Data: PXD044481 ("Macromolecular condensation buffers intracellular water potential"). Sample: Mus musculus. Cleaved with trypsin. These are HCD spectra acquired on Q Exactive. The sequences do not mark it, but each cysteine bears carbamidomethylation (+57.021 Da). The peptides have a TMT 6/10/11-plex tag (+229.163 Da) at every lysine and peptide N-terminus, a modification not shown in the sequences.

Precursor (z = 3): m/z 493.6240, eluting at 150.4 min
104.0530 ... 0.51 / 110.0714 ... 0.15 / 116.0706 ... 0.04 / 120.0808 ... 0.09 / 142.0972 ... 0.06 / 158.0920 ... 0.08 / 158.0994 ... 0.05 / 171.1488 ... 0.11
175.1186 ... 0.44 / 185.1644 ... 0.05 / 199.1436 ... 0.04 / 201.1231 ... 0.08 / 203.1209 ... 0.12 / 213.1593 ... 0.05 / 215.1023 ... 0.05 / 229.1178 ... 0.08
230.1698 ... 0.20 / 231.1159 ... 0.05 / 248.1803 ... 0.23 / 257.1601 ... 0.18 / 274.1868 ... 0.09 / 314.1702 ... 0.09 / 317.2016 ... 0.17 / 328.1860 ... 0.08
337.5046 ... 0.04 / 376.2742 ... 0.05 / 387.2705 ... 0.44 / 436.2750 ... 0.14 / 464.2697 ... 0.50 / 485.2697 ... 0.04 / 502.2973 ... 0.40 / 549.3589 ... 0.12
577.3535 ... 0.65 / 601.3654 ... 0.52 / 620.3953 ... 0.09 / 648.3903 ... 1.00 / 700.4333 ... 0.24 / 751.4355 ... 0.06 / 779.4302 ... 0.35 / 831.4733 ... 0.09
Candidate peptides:
1. SFLAMVVDIVR | 99%
Molecular formula: C65[13C]4H116N15[15N]O17S
Precursor error: -1.9 ppm
Share of listed intensity explained: 92%
Protein: Pyridoxal kinase (Pdxk, Q8K183)
Observed mass: 1477.850 Da
Peak identities:
104.0530 ... 0.51 (immonium M) / 110.0714 ... 0.15 (?) / 116.0706 ... 0.04 (?) / 120.0808 ... 0.09 (immonium F) / 142.0972 ... 0.06 (?) / 158.0920 ... 0.08 (y1-NH3) / 158.0994 ... 0.05 (?) / 171.1488 ... 0.11 (internal VV-CO)
175.1186 ... 0.44 (y1) / 185.1644 ... 0.05 (internal IV-CO) / 199.1436 ... 0.04 (internal VV) / 201.1231 ... 0.08 (internal DI-CO) / 203.1209 ... 0.12 (internal MV-CO) / 213.1593 ... 0.05 (internal IV) / 215.1023 ... 0.05 (internal VD) / 229.1178 ... 0.08 (internal DI)
230.1698 ... 0.20 (cleaved tag) / 231.1159 ... 0.05 (internal MV) / 248.1803 ... 0.23 (?) / 257.1601 ... 0.18 (y2-NH3) / 274.1868 ... 0.09 (y2) / 314.1702 ... 0.09 (internal VVD) / 317.2016 ... 0.17 (b1) / 328.1860 ... 0.08 (internal VDI)
337.5046 ... 0.04 (?) / 376.2742 ... 0.05 (?) / 387.2705 ... 0.44 (y3) / 436.2750 ... 0.14 (a2) / 464.2697 ... 0.50 (b2) / 485.2697 ... 0.04 (y4-NH3) / 502.2973 ... 0.40 (y4) / 549.3589 ... 0.12 (a3)
577.3535 ... 0.65 (b3) / 601.3654 ... 0.52 (y5) / 620.3953 ... 0.09 (a4) / 648.3903 ... 1.00 (b4) / 700.4333 ... 0.24 (y6) / 751.4355 ... 0.06 (a5) / 779.4302 ... 0.35 (b5) / 831.4733 ... 0.09 (y7)